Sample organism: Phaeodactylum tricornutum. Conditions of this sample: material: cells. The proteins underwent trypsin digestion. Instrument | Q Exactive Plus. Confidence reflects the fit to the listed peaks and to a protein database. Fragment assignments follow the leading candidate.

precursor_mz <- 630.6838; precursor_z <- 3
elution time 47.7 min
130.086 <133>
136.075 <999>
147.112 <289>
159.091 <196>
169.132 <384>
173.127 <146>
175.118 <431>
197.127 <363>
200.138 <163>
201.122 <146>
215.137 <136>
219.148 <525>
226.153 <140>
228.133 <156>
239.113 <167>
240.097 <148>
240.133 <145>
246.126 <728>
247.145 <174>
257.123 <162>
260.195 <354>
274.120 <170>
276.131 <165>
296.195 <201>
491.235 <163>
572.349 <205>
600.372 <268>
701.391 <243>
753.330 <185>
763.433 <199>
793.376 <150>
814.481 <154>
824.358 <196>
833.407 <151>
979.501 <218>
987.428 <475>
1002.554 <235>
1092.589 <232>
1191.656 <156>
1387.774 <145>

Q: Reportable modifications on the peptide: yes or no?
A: Negative.

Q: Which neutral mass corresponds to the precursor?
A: 1889.030 Da, found by subtracting 1.00728 from the m/z and multiplying the difference by 3.

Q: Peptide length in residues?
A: Residues: 16.

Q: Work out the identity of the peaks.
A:
ion	m/z
y1	147.112
y2	260.195
y5	600.372
y6	763.433
y8	979.501
y9	1092.589
y10	1191.656
y12	1387.774
b2	247.145
y1-NH3	130.086
a2	219.148
int PVV	296.195
Y immonium	136.075

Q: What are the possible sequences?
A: VFQQPVVLTDYPKDIK (prob. 0.99)

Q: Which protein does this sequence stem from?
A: Aminoacyl-tRNA synthetase class II (D/K/N) domain-containing protein (PTTT1_LOCUS1635, A0A8J9SUG6), residues 43 to 58.

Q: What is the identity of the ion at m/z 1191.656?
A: Peak at m/z 1191.656, assigned y10: the last 10 residues (VLTDYPKDIK), charge 1+.

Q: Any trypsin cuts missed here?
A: The number of missed sites is 1: after K13.

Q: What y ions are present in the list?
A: y1, y2, y5, y6, y8, y9, y10 and y12.